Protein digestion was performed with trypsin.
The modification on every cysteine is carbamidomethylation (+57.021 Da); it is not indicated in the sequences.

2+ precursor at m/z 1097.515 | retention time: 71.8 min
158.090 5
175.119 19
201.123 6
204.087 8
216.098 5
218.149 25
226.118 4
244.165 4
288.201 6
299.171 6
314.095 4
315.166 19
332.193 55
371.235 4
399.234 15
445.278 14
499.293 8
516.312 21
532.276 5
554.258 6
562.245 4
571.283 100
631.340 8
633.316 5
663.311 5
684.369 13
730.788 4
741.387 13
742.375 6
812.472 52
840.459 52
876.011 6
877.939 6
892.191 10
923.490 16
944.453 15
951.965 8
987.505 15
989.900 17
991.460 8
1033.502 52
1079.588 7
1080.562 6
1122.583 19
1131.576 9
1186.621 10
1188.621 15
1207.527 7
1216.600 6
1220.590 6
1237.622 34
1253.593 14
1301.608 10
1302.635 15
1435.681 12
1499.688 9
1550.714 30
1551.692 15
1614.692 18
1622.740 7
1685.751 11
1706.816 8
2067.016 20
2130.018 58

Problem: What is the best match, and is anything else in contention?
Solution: RLEGDIGVM[+15.9949]QADM[+15.9949]DDAINAK, strong, 90%

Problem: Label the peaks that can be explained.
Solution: {"218.149": "y2", "332.193": "y3", "445.278": "y4", "516.312": "y5", "631.340": "y6", "1207.527": "y11", "399.234": "b3", "571.283": "b5", "684.369": "b6", "741.387": "b7", "840.459": "b8", "987.505": "b9", "1301.608": "b12", "201.123": "y2-NH3", "315.166": "y3-NH3", "499.293": "y5-NH3", "554.258": "b5-NH3", "923.490": "b9-CH4SO", "1122.583": "b11-CH4SO", "1237.622": "b12-CH4SO", "1499.688": "b14-CH4SO", "1685.751": "b16-CH4SO", "371.235": "a3", "299.171": "int(AIN)"}

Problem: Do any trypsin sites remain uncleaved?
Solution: The enzyme failed to cut after R1, giving a count of 1.